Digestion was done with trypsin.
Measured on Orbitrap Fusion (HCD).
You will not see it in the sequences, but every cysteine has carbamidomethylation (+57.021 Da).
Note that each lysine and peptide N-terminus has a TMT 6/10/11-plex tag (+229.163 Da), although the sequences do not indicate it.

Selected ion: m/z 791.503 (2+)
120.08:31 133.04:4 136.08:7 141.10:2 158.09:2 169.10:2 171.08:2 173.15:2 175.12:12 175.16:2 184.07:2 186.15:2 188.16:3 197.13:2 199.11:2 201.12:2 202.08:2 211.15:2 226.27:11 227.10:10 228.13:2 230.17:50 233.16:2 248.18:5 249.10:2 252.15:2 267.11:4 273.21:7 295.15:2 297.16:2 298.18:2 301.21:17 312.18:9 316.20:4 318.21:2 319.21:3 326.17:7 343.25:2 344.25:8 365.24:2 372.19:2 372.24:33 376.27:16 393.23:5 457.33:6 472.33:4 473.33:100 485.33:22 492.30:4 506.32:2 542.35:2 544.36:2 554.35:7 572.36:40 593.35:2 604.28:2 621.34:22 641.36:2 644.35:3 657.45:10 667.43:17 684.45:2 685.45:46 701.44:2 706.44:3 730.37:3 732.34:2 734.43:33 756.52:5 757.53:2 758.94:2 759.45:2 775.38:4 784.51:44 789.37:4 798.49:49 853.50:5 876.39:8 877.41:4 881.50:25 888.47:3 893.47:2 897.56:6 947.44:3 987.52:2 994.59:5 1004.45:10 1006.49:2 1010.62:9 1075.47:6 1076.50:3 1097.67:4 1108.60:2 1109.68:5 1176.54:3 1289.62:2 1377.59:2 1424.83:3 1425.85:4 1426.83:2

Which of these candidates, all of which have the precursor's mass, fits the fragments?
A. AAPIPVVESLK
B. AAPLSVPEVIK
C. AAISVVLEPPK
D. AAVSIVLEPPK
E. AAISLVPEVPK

Option E.

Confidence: secure
Ion assignments:
y2: 473.33
tag ion: 230.17
y5: 798.49
b5: 685.45
b6: 784.51
b4: 572.36
b2: 372.24
b3: 485.33
b5-H2O: 667.43
b1: 301.21
y1: 376.27
internal-PE: 227.10
a5: 657.45
b8: 1010.62
a2: 344.25
a1: 273.21
b4-H2O: 554.35
internal-VPE: 326.17
y6: 897.56
a3: 457.33
b9: 1109.68
a6: 756.52
y8: 1097.67
internal-IS: 201.12
y4: 701.44
a4: 544.36
internal-PE-CO: 199.11
internal-VP: 197.13